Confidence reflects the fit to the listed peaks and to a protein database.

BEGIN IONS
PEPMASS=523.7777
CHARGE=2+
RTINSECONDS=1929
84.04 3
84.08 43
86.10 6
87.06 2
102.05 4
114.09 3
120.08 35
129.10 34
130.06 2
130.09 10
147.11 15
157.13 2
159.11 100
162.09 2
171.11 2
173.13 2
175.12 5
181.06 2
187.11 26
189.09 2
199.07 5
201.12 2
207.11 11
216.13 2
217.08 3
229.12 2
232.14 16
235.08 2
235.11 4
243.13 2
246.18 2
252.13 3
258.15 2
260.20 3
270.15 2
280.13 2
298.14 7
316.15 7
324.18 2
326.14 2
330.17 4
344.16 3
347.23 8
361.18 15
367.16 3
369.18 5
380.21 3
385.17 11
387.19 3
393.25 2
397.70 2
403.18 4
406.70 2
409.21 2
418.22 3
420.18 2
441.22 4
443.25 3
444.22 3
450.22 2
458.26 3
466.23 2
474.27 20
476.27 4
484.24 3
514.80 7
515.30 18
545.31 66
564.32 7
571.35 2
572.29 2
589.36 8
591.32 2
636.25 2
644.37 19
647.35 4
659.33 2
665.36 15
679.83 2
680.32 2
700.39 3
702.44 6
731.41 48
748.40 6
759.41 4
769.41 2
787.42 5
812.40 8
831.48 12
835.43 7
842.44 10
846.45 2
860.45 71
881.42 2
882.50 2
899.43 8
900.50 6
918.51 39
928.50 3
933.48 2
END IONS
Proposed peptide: SVESVAIEGR 0.99
PTMs: none
Error: +0.4 ppm
Share of listed intensity explained: 52%
Measured neutral mass: 1045.541 Da
What each peak is:
mz,ion
175.12,y1
232.14,y2
361.18,y3
474.27,y4
545.31,y5
644.37,y6
731.41,y7
860.45,y8
187.11,b2
316.15,b3
403.18,b4
344.16,y3-NH3
842.44,y8-H2O
298.14,b3-H2O
385.17,b4-H2O
484.24,b5-H2O
159.11,a2
171.11,internal VA
189.09,internal ES-CO
199.07,internal ES-H2O
201.12,internal VE-CO
217.08,internal ES
229.12,internal VE
243.13,internal IE
258.15,internal SVA
387.19,internal ESVA
84.04,immonium E-H2O
86.10,immonium L/I
102.05,immonium E
Probably mixed in: KSEILESLK (2+, m/z 523.81): y1 147.11, b2 216.13, y2 260.20, y3 347.23, b4 458.26, y4 476.27, b5 571.35, y5 589.36, b6 700.39, y6 702.44, b7 787.42, y7 831.48, b8 900.50, y8 918.51

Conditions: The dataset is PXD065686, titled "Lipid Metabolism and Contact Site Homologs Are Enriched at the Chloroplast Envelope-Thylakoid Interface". Organism(s): Lathyrus oleraceus. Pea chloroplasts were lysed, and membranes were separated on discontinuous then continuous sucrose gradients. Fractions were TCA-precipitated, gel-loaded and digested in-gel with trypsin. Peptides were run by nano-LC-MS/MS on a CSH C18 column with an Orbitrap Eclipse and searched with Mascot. The proteins had been digested by trypsin. Analysis was carried out on Orbitrap Eclipse.